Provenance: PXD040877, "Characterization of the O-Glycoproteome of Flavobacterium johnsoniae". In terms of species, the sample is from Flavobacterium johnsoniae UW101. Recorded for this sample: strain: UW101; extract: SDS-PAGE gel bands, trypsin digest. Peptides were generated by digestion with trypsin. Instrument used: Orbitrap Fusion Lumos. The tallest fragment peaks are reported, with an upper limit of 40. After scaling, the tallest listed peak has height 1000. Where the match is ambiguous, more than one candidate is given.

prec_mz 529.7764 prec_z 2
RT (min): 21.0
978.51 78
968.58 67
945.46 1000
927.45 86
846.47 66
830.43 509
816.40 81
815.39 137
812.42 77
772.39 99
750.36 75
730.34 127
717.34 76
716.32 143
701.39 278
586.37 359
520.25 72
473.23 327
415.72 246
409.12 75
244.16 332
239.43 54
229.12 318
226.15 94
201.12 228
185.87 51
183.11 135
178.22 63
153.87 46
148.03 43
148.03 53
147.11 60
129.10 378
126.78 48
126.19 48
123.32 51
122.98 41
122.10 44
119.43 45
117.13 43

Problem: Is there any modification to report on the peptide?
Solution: No, there is none to report.

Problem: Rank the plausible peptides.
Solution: IDEDSRVPK - secure, 99%

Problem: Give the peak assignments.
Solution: 945.46 y8+, 830.43 y7+, 129.10 y1-H2O+, 586.37 y5+, 244.16 y2+, 473.23 y8++, 229.12 b2+, 701.39 y6+, 415.72 y7++, 201.12 a2+, 716.32 b6+, 815.39 b7+, 226.15 y2-H2O+, 927.45 y8-H2O+, 812.42 y7-H2O+, 147.11 y1+